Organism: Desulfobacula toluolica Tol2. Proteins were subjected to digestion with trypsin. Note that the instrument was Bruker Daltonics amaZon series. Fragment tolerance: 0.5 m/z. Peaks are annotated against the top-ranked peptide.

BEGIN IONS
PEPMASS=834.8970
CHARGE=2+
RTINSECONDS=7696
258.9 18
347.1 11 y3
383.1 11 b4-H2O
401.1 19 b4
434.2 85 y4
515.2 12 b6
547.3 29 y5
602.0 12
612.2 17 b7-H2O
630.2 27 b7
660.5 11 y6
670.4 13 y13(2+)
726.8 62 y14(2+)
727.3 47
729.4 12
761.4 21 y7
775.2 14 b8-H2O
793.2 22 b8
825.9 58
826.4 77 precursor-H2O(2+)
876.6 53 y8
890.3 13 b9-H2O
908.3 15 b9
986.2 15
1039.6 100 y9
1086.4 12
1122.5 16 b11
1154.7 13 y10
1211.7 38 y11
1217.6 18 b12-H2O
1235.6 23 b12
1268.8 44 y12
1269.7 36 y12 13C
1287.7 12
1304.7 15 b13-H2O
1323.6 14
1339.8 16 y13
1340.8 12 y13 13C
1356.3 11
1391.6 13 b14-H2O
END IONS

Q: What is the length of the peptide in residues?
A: Peptide length = 16 residues.

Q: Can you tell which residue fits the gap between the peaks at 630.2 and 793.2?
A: Measured gap 163.0 versus residue mass 163.1: a match to tyrosine (Y).

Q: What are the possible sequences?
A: TDLAGGDYDTLISSIK, probability 99%

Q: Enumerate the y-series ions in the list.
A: y3, y4, y5, y6, y7, y8, y9, y10, y11, y12, y13 and y14.

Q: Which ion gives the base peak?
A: m/z 1039.6 is labelled y9, which refers to the last 9 residues (YDTLISSIK), charge 1+.